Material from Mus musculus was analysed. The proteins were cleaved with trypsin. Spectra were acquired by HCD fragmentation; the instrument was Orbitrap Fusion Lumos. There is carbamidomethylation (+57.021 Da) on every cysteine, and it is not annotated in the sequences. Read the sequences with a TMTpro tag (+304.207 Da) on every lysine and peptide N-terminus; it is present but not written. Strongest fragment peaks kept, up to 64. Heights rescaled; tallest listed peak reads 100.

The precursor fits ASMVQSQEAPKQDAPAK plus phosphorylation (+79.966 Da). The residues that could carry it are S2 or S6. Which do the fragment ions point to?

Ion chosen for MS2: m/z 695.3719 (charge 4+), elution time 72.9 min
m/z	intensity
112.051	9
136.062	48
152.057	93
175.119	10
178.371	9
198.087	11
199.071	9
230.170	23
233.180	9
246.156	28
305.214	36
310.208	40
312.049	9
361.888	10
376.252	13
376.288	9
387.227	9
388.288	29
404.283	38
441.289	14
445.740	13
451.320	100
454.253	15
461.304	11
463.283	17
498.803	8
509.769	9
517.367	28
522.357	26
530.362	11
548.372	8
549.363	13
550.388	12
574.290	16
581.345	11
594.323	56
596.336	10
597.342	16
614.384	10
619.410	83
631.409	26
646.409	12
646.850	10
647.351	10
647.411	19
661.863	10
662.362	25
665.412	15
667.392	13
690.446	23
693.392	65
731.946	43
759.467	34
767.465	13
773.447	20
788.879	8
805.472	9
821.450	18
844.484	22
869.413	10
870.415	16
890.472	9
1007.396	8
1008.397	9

The site is S6, and the peptide is written ASMVQS(ph)QEAPKQDAPAK. Putting the modification on S6 matches b3 at 594.323, b4 at 693.392 and b5 at 821.450; putting it on S2 does not.

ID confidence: confident, 99%
Assignments: 451.320 y1, 522.357 y2, 619.410 y3, 310.208 y3²⁺, 690.446 y4, 805.472 y5, 731.946 y8²⁺, 767.465 y9²⁺, 376.252 b1, 463.283 b2, 594.323 b3, 693.392 b4, 821.450 b5, 890.472 b6-H3PO4, 773.447 internal PKQD, 844.484 internal PKQDA, 305.214 tag ion